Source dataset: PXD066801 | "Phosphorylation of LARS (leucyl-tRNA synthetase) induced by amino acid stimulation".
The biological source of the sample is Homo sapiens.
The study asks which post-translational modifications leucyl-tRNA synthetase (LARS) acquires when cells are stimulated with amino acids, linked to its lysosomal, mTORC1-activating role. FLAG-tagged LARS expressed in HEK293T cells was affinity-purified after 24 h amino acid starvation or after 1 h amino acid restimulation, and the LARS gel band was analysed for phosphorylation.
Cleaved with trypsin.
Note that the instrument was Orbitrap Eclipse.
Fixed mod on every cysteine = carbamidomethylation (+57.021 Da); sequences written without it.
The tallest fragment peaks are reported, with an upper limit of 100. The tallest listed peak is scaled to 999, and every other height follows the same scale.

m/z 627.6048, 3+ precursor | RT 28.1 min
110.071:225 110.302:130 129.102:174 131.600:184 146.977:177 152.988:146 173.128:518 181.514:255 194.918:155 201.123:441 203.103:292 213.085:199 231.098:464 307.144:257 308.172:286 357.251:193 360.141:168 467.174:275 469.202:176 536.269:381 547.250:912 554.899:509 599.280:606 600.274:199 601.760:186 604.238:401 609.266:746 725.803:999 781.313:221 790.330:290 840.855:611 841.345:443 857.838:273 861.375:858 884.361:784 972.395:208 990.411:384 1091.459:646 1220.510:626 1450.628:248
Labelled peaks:
  307.144 y(2) +CK
  467.174 y(3) +C
  604.238 y(4) +H
  861.375 y(7) +GSL
  990.411 y(8) +E
  1091.459 y(9) +T
  1220.510 y(10) +E
  725.803 y(12)++ +TE
  790.330 y(13)++ +E
  840.855 y(14)++ +T
  884.361 y(15)++ +S
  201.123 b(2) +IS
  129.102 y(1)-H2O
  972.395 y(8)-H2O
  601.760 y(10)-H2O++
  781.313 y(13)-H2O++
  173.128 a(2)
  203.103 TE-CO internal
  213.085 TE-H2O internal
  231.098 TE internal
  360.141 ETE internal
  110.071 Imm-H
Proposed sequence: ISTETEETEGSLHCCK
Reliability: confident
Mods: only the fixed ones
Molecular formula: C74H121N21O32S2
Calculated monoisotopic mass: 1879.7928 Da
Mass error: -0.1 ppm
Intensity explained: 61%
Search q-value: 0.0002
Taxon: Homo sapiens
Order not fixed by the main ion series: T5-E6, G10-L12, C15-K16